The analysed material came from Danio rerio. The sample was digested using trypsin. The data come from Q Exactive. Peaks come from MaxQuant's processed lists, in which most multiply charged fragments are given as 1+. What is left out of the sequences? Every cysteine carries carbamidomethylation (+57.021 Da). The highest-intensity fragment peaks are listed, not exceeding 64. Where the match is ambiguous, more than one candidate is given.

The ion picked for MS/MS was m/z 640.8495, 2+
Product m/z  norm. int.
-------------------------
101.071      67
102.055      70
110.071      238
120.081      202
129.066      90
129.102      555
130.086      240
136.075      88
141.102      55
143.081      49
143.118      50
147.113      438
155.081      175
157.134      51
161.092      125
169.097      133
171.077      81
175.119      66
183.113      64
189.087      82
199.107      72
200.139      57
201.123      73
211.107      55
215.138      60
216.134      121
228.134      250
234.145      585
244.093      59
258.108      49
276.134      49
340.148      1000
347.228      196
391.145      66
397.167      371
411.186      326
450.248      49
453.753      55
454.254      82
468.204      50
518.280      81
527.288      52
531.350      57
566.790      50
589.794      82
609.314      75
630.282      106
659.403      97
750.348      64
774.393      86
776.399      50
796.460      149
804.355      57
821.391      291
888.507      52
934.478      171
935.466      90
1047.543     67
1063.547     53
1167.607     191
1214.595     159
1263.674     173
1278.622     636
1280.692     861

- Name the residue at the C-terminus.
  Lysine, symbol K.

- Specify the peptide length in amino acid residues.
  Residues: 11.

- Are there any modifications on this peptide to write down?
  No modification to report.

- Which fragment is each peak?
  340.148 = b3-NH3+, 1280.692 = precursor+, 234.145 = y2+, 129.102 = y1-H2O+, 147.113 = y1+, 821.391 = b7+, 228.134 = b2+, 130.086 = y1-NH3+, 110.071 = immonium H, 347.228 = y3+, 1167.607 = y10+, 934.478 = b8+, 796.460 = y7+, 216.134 = y2-H2O+, 659.403 = y6+, 454.254 = y8-NH3++, 518.280 = y9-H2O++, 201.123 = int LS, 102.055 = immonium E, 1047.543 = b9+, 101.071 = immonium Q, 750.348 = b6+, 183.113 = int LS-H2O, 244.093 = int NE, 200.139 = a2+, 531.350 = y5+, 804.355 = b7-NH3+, 211.107 = b2-NH3+, 453.753 = y8-H2O++, 527.288 = y9++, 468.204 = b4-NH3+, 258.108 = int EQ, 450.248 = int HQAI

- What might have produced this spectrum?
  1. LNEQHQAILSK (0.99)

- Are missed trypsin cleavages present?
  Zero.